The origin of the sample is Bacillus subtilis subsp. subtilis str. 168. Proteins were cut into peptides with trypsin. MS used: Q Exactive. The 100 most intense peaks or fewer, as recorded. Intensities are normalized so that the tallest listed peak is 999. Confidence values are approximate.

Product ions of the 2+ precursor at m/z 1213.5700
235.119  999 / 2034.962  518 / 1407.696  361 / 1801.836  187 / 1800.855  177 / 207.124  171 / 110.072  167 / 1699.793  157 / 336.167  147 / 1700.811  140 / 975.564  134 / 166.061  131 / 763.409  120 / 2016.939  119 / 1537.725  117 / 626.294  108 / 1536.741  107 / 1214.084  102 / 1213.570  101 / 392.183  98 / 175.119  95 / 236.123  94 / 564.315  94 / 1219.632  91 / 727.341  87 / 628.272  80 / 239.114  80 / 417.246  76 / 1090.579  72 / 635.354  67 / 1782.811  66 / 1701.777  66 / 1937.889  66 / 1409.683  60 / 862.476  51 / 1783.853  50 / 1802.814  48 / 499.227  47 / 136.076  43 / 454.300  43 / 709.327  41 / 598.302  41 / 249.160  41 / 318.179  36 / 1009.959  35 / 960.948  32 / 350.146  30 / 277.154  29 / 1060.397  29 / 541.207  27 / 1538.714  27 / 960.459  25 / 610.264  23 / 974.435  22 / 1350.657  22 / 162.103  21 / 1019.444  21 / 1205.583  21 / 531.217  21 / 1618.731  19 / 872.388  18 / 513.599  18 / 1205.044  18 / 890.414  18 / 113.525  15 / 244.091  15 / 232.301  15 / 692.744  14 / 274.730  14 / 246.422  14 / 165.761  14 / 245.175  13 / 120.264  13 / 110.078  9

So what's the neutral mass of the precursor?
Using (m/z − 1.00728) × 2, the mass is 2425.125 Da.

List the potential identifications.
{"IYDPHTYEGMEDLVQAFVE[Methyl]R": "fairly high, 90%"}

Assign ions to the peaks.
175.119 [y1 +R] | 318.179 [y2 +E[Methyl]] | 417.246 [y3 +V] | 564.315 [y4 +F] | 635.354 [y5 +A] | 763.409 [y6 +Q] | 862.476 [y7 +V] | 975.564 [y8 +L] | 1090.579 [y9 +D] | 1219.632 [y10 +E] | 1407.696 [y12 +GM] | 1536.741 [y13 +E] | 1699.793 [y14 +Y] | 1800.855 [y15 +T] | 1937.889 [y16 +H] | 2034.962 [y17 +P] | 277.154 [b2 +IY] | 392.183 [b3 +D] | 626.294 [b5 +PH] | 727.341 [b6 +T] | 890.414 [b7 +Y] | 1019.444 [b8 +E] | 960.459 [y16-H2O^2] | 960.948 [y16-NH3^2] | 2016.939 [y17-H2O] | 709.327 [b6-H2O] | 872.388 [b7-H2O] | 249.160 [a2] | 598.302 [a5] | 1213.570 [precursor^2] | 207.124 [PH-CO internal] | 235.119 [PH internal] | 239.114 [HT internal] | 336.167 [PHT internal] | 350.146 [DPH internal] | 499.227 [PHTY internal] | 531.217 [HTYE internal] | 628.272 [PHTYE internal] | 110.072 [immonium H] | 136.076 [immonium Y] | 236.123 [PH internal isotope] | 1700.811 [y14 isotope]

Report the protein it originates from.
Phosphate acetyltransferase (pta, P39646), residues 69 to 88.

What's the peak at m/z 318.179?
m/z 318.179 is labelled y2, which refers to the last 2 residues (ER), charge 1+.

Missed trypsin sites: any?
Zero missed sites.

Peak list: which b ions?
b2, b3, b5, b6, b7 and b8.